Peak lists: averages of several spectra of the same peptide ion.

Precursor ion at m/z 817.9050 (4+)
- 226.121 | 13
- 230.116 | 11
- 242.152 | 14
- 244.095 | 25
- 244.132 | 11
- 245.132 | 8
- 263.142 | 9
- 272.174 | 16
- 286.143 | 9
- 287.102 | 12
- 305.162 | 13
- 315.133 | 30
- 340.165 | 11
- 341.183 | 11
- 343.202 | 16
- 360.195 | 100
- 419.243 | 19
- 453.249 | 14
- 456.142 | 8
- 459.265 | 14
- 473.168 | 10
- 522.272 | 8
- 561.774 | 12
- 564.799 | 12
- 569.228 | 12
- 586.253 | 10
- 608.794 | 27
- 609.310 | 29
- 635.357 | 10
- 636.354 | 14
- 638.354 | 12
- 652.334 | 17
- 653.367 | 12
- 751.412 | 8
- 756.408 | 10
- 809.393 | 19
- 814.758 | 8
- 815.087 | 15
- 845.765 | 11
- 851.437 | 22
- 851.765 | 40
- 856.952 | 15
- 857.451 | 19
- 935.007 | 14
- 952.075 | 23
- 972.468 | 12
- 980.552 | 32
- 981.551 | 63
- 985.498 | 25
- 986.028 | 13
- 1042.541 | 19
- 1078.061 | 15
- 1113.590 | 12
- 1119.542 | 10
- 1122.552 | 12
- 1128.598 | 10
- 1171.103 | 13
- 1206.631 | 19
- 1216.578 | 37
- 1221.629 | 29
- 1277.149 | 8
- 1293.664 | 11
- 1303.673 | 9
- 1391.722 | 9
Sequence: DANGDLIQTDAANTGVHALVGLHNDTFYGLR
How sure: good, 90%
Calculated mass: 3267.5909 Da | Bond coverage: 14 of 30 | Order not shown by the fragments: D1-D5, N13-T14, G15-V16, H17-L19, V20-L22, N24-D25, T26-R31
Peak labels: 286.14 GDL internal, 287.10 NGD internal, 343.20 IQT internal, 456.14 b(5)-NH3+, 473.17 b(5)+, 561.77 y(9)++, 569.23 b(6)-NH3+, 586.25 b(6)+, 609.31 y(10)-H2O++, 638.35 y(5)-NH3+, 756.41 y(6)+, 809.39 b(8)-H2O+, 814.76 y(23)+++, 815.09 y(23)+++ M+1, 856.95 y(15)++, 857.45 y(24)+++, 935.01 y(17)++, 985.50 y(8)+, 1042.54 y(19)++, 1078.06 y(20)++, 1113.59 y(21)++, 1122.55 y(9)+, 1171.10 y(22)++, 1221.63 y(23)++, 1277.15 y(24)-NH3++, 1391.72 y(12)+

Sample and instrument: Derived from Escherichia coli. The method of fragmentation was HCD.